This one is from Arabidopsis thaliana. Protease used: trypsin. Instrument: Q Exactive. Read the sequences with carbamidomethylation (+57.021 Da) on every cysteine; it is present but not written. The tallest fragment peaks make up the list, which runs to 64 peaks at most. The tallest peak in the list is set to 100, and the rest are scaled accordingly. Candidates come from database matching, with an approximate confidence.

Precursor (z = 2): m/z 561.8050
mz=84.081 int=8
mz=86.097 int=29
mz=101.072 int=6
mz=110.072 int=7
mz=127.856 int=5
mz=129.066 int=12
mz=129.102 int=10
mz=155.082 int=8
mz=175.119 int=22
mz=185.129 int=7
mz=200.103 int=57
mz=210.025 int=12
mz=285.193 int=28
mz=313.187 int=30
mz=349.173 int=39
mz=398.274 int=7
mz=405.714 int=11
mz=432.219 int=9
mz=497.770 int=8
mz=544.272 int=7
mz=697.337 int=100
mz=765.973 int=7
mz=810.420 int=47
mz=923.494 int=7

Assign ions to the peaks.
175.119 = y(1) | 432.219 = y(4) | 697.337 = y(6) | 349.173 = y(6)^2 | 810.420 = y(7) | 405.714 = y(7)^2 | 923.494 = y(8) | 497.770 = y(9)^2 | 129.066 = b(2) | 200.103 = b(3) | 313.187 = b(4) | 101.072 = a(2) | 285.193 = a(4) | 185.129 = int AL | 86.097 = imm L/I | 110.072 = imm H

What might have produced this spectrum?
GAALLHQEGAR
Confidence: very high, 99%

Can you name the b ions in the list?
b2, b3 and b4.